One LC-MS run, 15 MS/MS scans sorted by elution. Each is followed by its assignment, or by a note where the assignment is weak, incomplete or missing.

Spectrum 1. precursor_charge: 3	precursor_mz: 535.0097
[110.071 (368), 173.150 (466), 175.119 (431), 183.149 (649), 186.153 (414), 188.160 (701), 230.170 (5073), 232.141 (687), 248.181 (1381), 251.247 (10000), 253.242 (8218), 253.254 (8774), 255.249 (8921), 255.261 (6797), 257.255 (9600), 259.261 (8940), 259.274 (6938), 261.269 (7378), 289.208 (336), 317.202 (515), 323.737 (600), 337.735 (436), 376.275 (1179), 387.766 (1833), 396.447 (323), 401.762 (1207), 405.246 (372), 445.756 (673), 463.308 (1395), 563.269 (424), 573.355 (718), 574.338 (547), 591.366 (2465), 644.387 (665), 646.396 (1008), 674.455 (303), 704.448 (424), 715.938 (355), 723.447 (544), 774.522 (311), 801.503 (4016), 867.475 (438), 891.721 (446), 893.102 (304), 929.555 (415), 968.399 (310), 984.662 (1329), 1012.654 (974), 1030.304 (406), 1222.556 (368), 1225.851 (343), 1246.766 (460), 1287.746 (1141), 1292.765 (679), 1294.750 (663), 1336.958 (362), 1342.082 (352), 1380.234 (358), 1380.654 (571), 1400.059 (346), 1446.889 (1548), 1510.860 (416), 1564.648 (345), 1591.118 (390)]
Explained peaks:
- cleaved tag, 230.170
- a(1), 289.208
- b(1), 317.202
- b(2)++, 337.735
- y(1), 376.275
- b(3)++, 401.762
- y(2), 463.308
- y(3)-H2O, 573.355
- y(3)-NH3, 574.338
- y(3), 591.366
- b(2), 674.455
- y(4), 704.448
- a(3), 774.522
- y(5), 801.503
- y(6), 929.555
- a(5), 984.662
- b(5), 1012.654
Assignment: [TMT6plex]-SK[TMT6plex]QPIQSK[TMT6plex] (highly likely)
Precursor error: -0.0 ppm
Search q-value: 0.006
Stretches of unproven order: none

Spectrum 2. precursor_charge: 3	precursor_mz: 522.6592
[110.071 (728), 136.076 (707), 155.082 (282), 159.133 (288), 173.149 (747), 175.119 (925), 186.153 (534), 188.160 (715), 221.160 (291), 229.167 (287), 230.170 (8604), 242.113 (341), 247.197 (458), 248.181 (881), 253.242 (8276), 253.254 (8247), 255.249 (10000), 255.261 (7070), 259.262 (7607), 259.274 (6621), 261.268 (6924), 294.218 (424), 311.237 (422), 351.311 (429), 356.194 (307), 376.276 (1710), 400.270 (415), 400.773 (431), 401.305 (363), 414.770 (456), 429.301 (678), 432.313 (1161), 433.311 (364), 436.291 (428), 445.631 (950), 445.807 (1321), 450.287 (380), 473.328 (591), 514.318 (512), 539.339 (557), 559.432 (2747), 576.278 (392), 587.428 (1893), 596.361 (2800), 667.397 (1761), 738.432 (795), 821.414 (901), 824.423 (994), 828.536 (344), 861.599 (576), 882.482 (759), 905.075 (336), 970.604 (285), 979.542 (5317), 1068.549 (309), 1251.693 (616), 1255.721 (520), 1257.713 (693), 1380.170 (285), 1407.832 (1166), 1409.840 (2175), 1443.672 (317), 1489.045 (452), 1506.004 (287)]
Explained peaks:
- imm. Y, 136.076
- cleaved tag, 230.170
- b(1)++, 294.218
- y(1), 376.276
- b(4)++, 414.770
- b(5)++, 450.287
- b(7)++, 514.318
- y(2), 539.339
- a(1), 559.432
- b(1), 587.428
- y(3), 596.361
- y(4), 667.397
- y(5), 738.432
- b(4), 828.536
- y(7), 882.482
- b(6), 970.604
- y(8), 979.542
Assignment: [TMT6plex]-K[TMT6plex]PGSAAGYK[TMT6plex] (almost certain)
Precursor error: +0.8 ppm
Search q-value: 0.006
Stretches of unproven order: G3-S4

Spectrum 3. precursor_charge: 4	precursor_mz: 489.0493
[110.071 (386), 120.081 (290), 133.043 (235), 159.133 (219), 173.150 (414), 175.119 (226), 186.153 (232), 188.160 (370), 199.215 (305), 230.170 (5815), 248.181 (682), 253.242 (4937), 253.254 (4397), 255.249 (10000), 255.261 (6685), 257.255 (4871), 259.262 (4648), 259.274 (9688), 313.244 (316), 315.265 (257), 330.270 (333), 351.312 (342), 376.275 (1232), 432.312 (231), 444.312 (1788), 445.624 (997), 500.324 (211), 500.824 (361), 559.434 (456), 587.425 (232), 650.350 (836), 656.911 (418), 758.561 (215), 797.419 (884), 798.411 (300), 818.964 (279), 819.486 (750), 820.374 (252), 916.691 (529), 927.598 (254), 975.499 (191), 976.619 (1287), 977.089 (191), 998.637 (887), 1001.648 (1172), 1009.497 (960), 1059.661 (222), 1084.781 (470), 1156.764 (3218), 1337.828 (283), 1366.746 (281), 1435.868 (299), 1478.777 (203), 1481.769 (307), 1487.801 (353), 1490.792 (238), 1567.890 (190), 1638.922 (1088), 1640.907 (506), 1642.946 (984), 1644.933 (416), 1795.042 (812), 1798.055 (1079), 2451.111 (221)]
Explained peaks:
- imm. F, 120.081
- imm. C(cam), 133.043
- cleaved tag, 230.170
- y(1), 376.275
- a(1), 559.434
- b(1), 587.425
- y(3), 650.350
- y(4), 797.419
- a(2), 916.691
- precursor++, 977.089
- y(6), 1009.497
- b(4), 1156.764
- y(7), 1366.746
Assignment: [TMT6plex]-K[TMT6plex]K[TMT6plex]PDFC[Carbamidomethyl]NK[TMT6plex] (highly likely)
Precursor error: -0.4 ppm
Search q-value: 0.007
Stretches of unproven order: P3-D4, C6-N7

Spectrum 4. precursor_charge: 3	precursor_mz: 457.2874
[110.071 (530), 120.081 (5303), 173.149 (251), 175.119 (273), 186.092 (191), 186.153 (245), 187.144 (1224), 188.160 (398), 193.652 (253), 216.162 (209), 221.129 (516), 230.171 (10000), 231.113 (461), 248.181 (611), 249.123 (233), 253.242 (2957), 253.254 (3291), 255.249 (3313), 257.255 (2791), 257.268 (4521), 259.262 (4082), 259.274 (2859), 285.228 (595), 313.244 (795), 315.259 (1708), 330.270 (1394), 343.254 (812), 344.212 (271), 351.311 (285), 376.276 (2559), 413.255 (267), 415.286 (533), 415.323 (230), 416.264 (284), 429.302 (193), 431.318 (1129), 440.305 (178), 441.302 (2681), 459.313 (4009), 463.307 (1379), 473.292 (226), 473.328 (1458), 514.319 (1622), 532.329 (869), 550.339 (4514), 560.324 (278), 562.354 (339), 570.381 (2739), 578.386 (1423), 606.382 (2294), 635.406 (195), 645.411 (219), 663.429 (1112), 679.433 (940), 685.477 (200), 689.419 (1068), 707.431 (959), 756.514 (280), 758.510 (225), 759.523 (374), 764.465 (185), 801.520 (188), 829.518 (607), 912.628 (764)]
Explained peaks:
- imm. F, 120.081
- cleaved tag, 230.171
- a(1), 330.270
- y(1), 376.276
- a(2), 431.318
- b(2)-H2O, 441.302
- b(2), 459.313
- y(2), 463.307
- y(3)-H2O, 532.329
- y(3), 550.339
- a(3), 578.386
- b(3), 606.382
- y(4)-H2O, 645.411
- y(4), 663.429
- a(4), 679.433
- b(4)-H2O, 689.419
- b(4), 707.431
- y(5), 764.465
Assignment: K[TMT6plex]TFTLSSK[TMT6plex] (highly likely)
Precursor error: +1.5 ppm
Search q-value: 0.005
Stretches of unproven order: K1-T2

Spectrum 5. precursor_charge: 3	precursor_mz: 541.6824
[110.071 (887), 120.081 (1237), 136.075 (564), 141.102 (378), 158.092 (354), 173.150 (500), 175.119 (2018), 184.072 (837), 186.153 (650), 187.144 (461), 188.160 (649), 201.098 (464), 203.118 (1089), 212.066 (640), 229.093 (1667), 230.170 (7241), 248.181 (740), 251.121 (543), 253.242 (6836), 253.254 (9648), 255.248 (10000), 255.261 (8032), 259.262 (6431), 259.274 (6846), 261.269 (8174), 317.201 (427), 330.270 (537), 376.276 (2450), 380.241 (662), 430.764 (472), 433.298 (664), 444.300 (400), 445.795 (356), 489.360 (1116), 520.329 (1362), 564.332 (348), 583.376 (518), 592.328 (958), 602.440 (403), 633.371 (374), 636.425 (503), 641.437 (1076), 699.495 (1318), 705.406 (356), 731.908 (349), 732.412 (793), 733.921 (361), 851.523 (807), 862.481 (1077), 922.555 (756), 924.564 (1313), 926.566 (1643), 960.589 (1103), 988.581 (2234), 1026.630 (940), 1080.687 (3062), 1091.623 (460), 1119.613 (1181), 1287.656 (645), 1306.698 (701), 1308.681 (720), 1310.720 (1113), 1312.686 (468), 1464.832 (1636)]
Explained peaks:
- a(2), 201.098
- b(2)-NH3, 212.066
- b(2), 229.093
- cleaved tag, 230.170
- y(1), 376.276
- y(2), 489.360
- y(3), 602.440
- y(7)++, 641.437
- y(4), 699.495
Assignment: NNLPQK[TMT6plex]PLLK[TMT6plex] (highly likely)
Precursor error: -1.9 ppm
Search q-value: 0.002
Stretches of unproven order: P4-K6

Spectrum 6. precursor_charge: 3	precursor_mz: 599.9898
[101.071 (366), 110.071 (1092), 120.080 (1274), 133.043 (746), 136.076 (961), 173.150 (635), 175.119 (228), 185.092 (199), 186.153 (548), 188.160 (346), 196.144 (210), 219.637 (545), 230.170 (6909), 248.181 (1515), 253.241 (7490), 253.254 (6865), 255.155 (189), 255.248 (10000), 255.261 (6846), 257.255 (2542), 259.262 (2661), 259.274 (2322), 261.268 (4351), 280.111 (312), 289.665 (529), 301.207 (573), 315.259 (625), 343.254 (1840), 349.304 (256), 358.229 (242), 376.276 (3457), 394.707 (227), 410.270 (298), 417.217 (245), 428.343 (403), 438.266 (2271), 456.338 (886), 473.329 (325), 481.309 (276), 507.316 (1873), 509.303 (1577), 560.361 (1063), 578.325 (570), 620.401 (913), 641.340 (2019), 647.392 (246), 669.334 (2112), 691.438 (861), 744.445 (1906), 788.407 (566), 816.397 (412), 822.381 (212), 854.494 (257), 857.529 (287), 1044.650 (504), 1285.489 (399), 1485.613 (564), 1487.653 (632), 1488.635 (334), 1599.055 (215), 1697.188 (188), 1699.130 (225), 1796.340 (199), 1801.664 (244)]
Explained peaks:
- imm. Q, 101.071
- imm. H, 110.071
- imm. F, 120.080
- imm. C(cam), 133.043
- imm. Y, 136.076
- b(2)++, 219.637
- cleaved tag, 230.170
- b(3)++, 255.155
- b(1), 301.207
- y(1), 376.276
- a(2), 410.270
- b(2), 438.266
- a(3), 481.309
- y(2), 507.316
- b(3), 509.303
- y(3), 620.401
- a(4), 641.340
- b(4), 669.334
- y(4), 691.438
- a(5), 788.407
- b(5), 816.397
- y(5), 854.494
Assignment: [TMT6plex]-AHAC[Carbamidomethyl]FQYAIMK[TMT6plex] (almost certain)
Precursor error: +0.2 ppm
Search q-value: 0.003
Stretches of unproven order: none

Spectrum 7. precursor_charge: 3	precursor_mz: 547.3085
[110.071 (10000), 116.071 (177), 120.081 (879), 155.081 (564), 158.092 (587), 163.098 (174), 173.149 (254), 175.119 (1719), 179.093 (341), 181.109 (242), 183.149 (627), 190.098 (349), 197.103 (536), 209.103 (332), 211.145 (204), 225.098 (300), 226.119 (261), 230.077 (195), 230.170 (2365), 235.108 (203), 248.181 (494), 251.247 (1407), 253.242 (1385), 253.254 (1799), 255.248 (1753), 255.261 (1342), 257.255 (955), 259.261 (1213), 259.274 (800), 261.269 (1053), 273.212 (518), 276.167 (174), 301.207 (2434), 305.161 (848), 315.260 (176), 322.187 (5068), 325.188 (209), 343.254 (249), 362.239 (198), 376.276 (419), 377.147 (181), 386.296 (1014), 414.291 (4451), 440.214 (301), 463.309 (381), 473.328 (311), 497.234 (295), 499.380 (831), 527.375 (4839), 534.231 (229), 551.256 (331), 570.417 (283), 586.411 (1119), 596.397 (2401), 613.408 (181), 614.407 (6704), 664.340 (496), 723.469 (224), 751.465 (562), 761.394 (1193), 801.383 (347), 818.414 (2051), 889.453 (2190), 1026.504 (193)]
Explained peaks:
- imm. H, 110.071
- imm. F, 120.081
- internal-GP, 155.081
- y(1)-NH3, 158.092
- y(1), 175.119
- internal-HA-CO, 181.109
- internal-PL-CO, 183.149
- internal-SH-CO, 197.103
- internal-HA, 209.103
- internal-PL, 211.145
- internal-SH, 225.098
- internal-AGP, 226.119
- internal-NN[Deamidated], 230.077
- cleaved tag, 230.170
- a(1), 273.212
- b(1), 301.207
- y(2)-NH3, 305.161
- y(2), 322.187
- internal-PLN, 325.188
- internal-NN[Deamidated]F, 377.147
- a(2), 386.296
- b(2), 414.291
- internal-PLNN[Deamidated], 440.214
- a(3), 499.380
- b(3), 527.375
- y(4)-NH3, 534.231
- y(4), 551.256
- a(4), 586.411
- b(4)-H2O, 596.397
- b(4), 614.407
- y(5), 664.340
- a(5), 723.469
- b(5), 751.465
- y(6), 761.394
- y(7)-NH3, 801.383
- y(7), 818.414
- y(8), 889.453
- y(9), 1026.504
Assignment: [TMT6plex]-ALLSHAGPLNN[Deamidated]FR (almost certain)
Precursor error: -0.5 ppm
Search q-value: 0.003
Stretches of unproven order: N10-N11

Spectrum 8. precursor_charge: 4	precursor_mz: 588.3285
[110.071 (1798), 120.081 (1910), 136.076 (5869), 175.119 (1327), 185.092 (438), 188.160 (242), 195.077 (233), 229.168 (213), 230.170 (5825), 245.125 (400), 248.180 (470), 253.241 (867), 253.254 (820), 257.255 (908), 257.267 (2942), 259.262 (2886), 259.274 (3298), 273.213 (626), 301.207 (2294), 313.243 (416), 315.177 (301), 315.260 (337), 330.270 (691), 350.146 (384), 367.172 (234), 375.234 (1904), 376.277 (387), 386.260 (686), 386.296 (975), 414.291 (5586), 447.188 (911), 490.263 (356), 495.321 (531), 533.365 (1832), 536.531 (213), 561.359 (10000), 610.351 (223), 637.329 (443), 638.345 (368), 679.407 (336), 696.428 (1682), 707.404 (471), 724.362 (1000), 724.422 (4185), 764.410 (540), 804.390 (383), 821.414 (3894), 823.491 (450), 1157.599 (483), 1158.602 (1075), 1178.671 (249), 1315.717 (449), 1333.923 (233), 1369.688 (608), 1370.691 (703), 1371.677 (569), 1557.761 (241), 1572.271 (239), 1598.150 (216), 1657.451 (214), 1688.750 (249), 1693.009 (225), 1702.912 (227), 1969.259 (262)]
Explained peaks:
- imm. H, 110.071
- imm. F, 120.081
- imm. Y, 136.076
- y(1), 175.119
- internal-PS, 185.092
- cleaved tag, 230.170
- y(2)-NH3, 245.125
- a(1), 273.213
- b(1), 301.207
- internal-PDH, 350.146
- y(3), 375.234
- a(2), 386.296
- b(2), 414.291
- internal-PSFD, 447.188
- y(4), 490.263
- internal-HK[TMT6plex], 495.321
- a(3), 533.365
- b(3), 561.359
- internal-DHK[TMT6plex], 610.351
- y(5), 637.329
- internal-HK[TMT6plex]PS, 679.407
- a(4), 696.428
- internal-PDHK[TMT6plex], 707.404
- y(6), 724.362
- b(4), 724.422
- y(11)++, 764.410
- y(7)-NH3, 804.390
- y(7), 821.414
- b(5), 823.491
- y(8), 1178.671
Assignment: [TMT6plex]-ALFYVPDHK[TMT6plex]PSFDLSR (more likely than not)

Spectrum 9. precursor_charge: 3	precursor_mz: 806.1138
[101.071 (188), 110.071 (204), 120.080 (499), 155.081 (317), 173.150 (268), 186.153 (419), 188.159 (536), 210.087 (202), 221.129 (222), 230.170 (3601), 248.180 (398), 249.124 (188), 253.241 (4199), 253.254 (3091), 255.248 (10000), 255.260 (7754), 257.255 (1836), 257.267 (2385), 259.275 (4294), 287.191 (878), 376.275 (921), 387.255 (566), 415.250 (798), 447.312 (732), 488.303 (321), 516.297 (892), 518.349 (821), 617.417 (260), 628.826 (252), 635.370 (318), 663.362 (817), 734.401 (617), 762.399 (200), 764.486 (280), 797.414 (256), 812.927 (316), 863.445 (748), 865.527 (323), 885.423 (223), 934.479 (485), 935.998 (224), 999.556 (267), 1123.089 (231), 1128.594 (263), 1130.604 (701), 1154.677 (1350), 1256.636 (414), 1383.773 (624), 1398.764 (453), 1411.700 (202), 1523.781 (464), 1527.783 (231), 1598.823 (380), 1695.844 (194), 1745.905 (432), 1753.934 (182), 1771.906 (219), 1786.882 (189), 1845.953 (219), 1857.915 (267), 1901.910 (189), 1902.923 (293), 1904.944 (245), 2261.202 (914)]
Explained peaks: none
Assignment: not identified

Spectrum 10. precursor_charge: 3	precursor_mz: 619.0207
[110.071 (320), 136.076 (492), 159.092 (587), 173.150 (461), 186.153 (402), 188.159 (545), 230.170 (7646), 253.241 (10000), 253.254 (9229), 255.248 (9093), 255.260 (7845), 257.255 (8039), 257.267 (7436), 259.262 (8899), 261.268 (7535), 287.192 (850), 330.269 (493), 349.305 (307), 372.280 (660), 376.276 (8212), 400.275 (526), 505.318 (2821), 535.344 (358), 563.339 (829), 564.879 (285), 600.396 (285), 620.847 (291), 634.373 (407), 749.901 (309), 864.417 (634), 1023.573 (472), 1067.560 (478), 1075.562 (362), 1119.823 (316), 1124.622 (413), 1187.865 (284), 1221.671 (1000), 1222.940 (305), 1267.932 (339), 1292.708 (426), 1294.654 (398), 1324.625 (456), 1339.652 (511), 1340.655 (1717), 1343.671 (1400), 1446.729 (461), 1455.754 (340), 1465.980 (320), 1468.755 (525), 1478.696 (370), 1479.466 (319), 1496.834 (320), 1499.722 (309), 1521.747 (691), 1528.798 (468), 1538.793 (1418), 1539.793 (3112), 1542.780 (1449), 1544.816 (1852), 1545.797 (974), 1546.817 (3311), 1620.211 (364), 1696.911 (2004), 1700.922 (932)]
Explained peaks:
- imm. Y, 136.076
- imm. W, 159.092
- cleaved tag, 230.170
- b(1), 287.192
- a(2), 372.280
- y(1), 376.276
- b(2), 400.275
- a(3), 535.344
- b(3), 563.339
- b(4), 634.373
- y(7), 1124.622
- y(8), 1221.671
- y(9), 1292.708
- y(10), 1455.754
Assignment: [TMT6plex]-GLYAPGQLWLEK[TMT6plex] plus a sodium ion in place of a proton (+21.982 Da), site not determined (less likely)

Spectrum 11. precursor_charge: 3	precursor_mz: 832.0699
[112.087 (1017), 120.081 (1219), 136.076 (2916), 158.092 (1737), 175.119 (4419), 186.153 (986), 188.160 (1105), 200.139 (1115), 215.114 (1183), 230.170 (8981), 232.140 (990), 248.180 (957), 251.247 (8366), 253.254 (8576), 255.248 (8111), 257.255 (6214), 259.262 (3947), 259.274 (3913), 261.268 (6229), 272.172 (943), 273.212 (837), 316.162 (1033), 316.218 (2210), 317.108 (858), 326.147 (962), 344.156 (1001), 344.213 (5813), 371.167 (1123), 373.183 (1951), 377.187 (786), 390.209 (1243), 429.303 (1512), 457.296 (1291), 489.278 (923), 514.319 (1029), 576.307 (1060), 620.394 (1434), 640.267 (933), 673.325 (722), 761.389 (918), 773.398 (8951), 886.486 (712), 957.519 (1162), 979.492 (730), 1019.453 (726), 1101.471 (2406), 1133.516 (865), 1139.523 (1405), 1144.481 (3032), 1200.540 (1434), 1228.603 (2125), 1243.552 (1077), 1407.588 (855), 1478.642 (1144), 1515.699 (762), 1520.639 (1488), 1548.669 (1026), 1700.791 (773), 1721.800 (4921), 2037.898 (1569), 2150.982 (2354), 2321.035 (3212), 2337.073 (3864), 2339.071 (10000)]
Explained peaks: none
Assignment: unidentified

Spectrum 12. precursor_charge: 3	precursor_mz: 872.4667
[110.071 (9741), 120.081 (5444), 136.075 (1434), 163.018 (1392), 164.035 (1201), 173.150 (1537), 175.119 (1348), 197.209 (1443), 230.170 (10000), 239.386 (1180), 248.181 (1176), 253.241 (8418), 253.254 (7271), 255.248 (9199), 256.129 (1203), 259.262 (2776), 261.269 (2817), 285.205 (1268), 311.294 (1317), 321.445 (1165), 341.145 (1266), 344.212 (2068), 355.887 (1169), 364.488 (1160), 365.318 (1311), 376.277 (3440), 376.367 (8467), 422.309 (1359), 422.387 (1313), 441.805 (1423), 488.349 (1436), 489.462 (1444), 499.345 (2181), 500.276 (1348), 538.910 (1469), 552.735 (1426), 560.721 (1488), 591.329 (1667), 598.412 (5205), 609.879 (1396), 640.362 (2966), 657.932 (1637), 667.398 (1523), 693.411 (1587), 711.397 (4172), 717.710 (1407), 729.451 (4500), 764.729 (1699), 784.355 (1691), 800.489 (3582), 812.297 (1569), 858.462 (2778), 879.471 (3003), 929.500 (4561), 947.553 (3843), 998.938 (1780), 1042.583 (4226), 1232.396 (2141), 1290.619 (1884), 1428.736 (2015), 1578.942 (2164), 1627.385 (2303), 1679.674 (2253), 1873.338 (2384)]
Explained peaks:
- imm. H, 110.071
- imm. F, 120.081
- imm. Y, 136.075
- cleaved tag, 230.170
- internal-PDQ, 341.145
- b(1), 344.212
- y(1), 376.277
- b(4), 640.362
- y(3), 667.398
- b(5), 711.397
- b(6), 858.462
- y(5), 879.471
- b(7), 929.500
- b(8), 1042.583
Assignment: [TMT6plex]-NPQAAFALHALMEIPDQYK[TMT6plex] (highly likely)
Precursor error: -7.7 ppm
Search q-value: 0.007
Stretches of unproven order: P2-A4, H9-I14, P15-D16, Q17-Y18

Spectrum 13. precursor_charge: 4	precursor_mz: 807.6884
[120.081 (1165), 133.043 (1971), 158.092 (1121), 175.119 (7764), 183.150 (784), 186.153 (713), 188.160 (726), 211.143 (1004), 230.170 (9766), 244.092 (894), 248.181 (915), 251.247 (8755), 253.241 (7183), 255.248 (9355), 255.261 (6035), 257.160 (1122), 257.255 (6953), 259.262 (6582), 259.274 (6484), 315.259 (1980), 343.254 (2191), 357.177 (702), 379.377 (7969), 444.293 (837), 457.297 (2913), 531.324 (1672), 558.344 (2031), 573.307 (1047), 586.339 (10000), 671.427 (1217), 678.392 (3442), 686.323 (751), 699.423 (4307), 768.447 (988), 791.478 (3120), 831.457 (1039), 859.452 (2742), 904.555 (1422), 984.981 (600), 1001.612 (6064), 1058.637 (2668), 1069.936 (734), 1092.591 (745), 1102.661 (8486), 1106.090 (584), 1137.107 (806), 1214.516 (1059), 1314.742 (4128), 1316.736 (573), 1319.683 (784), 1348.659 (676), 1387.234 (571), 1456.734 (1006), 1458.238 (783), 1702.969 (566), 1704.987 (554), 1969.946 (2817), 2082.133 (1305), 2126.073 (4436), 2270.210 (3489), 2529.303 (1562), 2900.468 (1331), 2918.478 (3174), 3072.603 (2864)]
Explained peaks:
- imm. F, 120.081
- imm. C(cam), 133.043
- y(1)-NH3, 158.092
- y(1), 175.119
- internal-PL-CO, 183.150
- internal-PL, 211.143
- cleaved tag, 230.170
- internal-NE, 244.092
- y(2)-NH3, 257.160
- a(1), 315.259
- b(1), 343.254
- internal-NEI, 357.177
- y(4), 444.293
- b(2), 457.297
- y(5), 531.324
- a(3), 558.344
- b(3), 586.339
- a(4), 671.427
- y(6), 678.392
- b(4), 699.423
- y(7), 791.478
- a(5), 831.457
- b(5), 859.452
- y(8), 904.555
- y(9), 1001.612
- y(10), 1102.661
- y(12), 1314.742
- y(17), 2082.133
- b(15), 2126.073
- y(19), 2270.210
- y(21), 2529.303
Assignment: [TMT6plex]-LNEIC[Carbamidomethyl]VSTSDSVK[TMT6plex]PDTPLLFSGLVR with a sodium ion in place of a proton (+21.982 Da) (unlocalised) (highly likely)

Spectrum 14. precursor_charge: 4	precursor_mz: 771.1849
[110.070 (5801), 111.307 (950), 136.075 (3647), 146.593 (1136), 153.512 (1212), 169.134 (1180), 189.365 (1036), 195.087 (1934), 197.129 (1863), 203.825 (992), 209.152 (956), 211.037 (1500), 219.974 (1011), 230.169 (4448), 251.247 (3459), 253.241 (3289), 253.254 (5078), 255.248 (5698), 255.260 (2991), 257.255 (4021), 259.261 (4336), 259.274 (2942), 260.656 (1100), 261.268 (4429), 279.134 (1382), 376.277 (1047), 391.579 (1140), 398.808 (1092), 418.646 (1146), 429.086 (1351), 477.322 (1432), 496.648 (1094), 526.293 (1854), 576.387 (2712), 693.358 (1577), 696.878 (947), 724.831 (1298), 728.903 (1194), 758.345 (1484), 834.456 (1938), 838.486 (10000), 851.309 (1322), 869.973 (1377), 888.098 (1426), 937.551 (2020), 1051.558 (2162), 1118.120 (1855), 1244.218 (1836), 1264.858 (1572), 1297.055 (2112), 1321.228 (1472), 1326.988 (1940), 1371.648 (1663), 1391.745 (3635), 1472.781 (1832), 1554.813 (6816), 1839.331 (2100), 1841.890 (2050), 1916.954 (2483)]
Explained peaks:
- imm. H, 110.070
- imm. Y, 136.075
- cleaved tag, 230.169
- y(1), 376.277
- y(2), 477.322
- b(5)++, 526.293
- y(3), 576.387
- b(11)++, 834.456
- y(5), 838.486
- b(12)++, 869.973
- y(6), 937.551
- b(9), 1391.745
- b(10), 1554.813
Assignment: [TMT6plex]-YK[TMT6plex]GEN[Deamidated]GSPVYLAVLGHVFDVTK[TMT6plex] (highly likely)
Precursor error: -1.6 ppm
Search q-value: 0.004
Stretches of unproven order: Y1-N5, G6-V9, V13-H16, F18-D19

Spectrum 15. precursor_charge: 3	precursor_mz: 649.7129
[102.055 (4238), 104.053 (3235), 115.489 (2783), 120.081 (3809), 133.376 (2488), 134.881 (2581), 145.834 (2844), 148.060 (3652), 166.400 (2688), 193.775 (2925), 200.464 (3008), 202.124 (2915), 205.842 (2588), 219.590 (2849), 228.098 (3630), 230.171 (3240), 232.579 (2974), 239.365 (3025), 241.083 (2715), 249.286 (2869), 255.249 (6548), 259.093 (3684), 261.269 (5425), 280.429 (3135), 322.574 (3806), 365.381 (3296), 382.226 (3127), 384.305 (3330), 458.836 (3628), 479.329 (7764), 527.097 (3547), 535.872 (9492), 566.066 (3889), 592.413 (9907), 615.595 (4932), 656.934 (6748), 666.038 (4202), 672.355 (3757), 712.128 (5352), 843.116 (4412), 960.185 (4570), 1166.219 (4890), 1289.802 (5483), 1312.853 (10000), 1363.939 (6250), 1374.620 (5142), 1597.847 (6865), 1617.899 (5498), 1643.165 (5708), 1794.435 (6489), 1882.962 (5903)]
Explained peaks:
- imm. E, 102.055
- imm. M, 104.053
- y(1), 148.060
- cleaved tag, 230.171
- y(2)-H2O, 259.093
- b(5)++, 479.329
- b(6)++, 535.872
- b(7)++, 592.413
- b(8)++, 656.934
- b(8), 1312.853
Assignment: [TMT6plex]-K[TMT6plex]GILSLLEMNLEE (more likely than not)

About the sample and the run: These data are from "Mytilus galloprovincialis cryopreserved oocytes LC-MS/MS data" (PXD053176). Sampled organism(s): Mytilus galloprovincialis. The study tests how two cryoprotectants, dimethyl sulfoxide and ethylene glycol, affect Mediterranean mussel oocytes, either alone with flash freezing or followed by monitored slow freezing, against seawater controls. Oocytes from four females were split into five treatments. The 20 samples were TMT-labelled and pooled, so each run holds a mix of conditions. Recorded for this sample: material: oocytes; multiplexed conditions: seawater control, DMSO 1.5 M, ethylene glycol 1.5 M, each cryoprotectant with flash freezing or monitored slow freezing; fraction: 7. Proteolytic enzyme: trypsin. Data acquired on LTQ Orbitrap Elite.